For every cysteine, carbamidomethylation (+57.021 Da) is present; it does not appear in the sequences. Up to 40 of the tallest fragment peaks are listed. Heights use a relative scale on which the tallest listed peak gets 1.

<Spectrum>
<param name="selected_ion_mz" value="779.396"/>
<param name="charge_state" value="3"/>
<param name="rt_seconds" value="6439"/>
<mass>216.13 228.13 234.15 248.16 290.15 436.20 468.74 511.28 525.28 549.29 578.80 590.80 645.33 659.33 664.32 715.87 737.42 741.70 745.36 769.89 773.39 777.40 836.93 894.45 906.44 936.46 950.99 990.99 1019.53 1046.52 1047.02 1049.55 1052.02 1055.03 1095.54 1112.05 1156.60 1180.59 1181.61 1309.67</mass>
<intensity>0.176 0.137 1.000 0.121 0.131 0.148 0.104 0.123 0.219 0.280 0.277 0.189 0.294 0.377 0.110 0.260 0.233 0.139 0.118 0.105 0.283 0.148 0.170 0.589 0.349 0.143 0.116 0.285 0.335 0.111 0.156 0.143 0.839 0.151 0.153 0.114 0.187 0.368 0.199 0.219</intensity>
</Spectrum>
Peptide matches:
1. LNQGTERHLMHLELDISDSK	99%
Modified residues: none | Theoretical neutral mass: 2335.1590 Da | Backbone bonds with an ion: 14 of 19 | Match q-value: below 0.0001 | Source protein: NADPH--cytochrome P450 reductase (Por, P37040) | Position in protein: 292-311 | Observed mass: 2335.166 Da | Order not shown by the fragments: G4-H8, S17-D18
Labelled peaks: y(2)-H2O at 216.13; b(2) at 228.13; y(2) at 234.15; y(4) at 436.20; b(8)^2 at 468.74; b(9)^2 at 525.28; y(5) at 549.29; y(10)^2 at 578.80; b(10)^2 at 590.80; b(11)^2 at 659.33; y(6) at 664.32; b(12)^2 at 715.87; y(19)^3 at 741.70; parent-H2O^3 at 773.39; y(7) at 777.40; b(14)^2 at 836.93; b(15)^2 at 894.45; y(8) at 906.44; b(8) at 936.46; b(16)^2 at 950.99; y(17)^2 at 990.99; y(9) at 1019.53; y(18)-NH3^2 at 1046.52; y(18)-NH3^2 iso1 at 1047.02; b(9) at 1049.55; b(18)^2 at 1052.02; y(18)^2 at 1055.03; b(19)^2 at 1095.54; y(19)^2 at 1112.05; y(10) at 1156.60; b(10) at 1180.59

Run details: The sample was sourced from Mus musculus. Recorded for this sample: material: primary hepatocytes; genotype: liver-specific Cluh knockout. The sample was digested using trypsin. Measured on Q Exactive (HCD).